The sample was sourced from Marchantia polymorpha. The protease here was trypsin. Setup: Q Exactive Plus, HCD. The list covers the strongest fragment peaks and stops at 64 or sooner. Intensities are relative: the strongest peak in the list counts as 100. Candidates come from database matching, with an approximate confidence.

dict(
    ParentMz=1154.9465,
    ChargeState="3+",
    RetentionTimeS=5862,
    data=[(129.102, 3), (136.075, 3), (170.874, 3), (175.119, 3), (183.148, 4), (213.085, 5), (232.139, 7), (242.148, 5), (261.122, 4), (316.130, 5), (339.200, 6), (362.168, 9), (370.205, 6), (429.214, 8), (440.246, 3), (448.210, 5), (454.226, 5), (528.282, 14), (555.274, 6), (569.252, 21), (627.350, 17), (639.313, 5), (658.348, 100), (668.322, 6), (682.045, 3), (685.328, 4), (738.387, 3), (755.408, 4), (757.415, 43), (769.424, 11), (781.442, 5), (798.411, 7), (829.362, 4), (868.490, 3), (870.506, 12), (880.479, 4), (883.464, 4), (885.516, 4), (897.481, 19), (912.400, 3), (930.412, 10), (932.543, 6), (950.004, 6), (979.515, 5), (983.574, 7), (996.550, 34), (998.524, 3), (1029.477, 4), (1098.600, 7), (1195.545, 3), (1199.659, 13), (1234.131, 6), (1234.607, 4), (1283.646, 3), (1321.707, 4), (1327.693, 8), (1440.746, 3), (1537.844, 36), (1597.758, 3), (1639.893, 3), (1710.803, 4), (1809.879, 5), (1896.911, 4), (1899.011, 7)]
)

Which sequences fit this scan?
{"LQQPAM[Oxidation]LVVPDIQDPYTPLQTDLIVPLSEGR": 0.99}

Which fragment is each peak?
ion	m/z
immonium Y	136.08
y1	175.12
int. PD	213.09
y2	232.14
b2	242.15
int. PY	261.12
int. PAM[Oxidation]	316.13
int. PLQ	339.20
int. PYT	362.17
b3	370.21
int. PAM[Oxidation]L	429.21
int. TPLQ	440.25
y4	448.21
int. PDIQ	454.23
int. PAM[Oxidation]LV	528.28
int. PLQTD	555.27
int. PDIQD	569.25
int. PAM[Oxidation]LVV	627.35
y6	658.35
b6	685.33
y7	757.42
y14++	769.42
b7	798.41
y8	870.51
b8	897.48
b9-CH4SO	932.54
y17++	950.00
b9-NH3	979.52
y9	983.57
b9	996.55
y18-H2O++	998.52
y10	1098.60
y11	1199.66
y22++	1234.13
b12	1321.71
y14	1537.84
y17	1899.01

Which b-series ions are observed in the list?
b2, b3, b6, b7, b8, b9 and b12.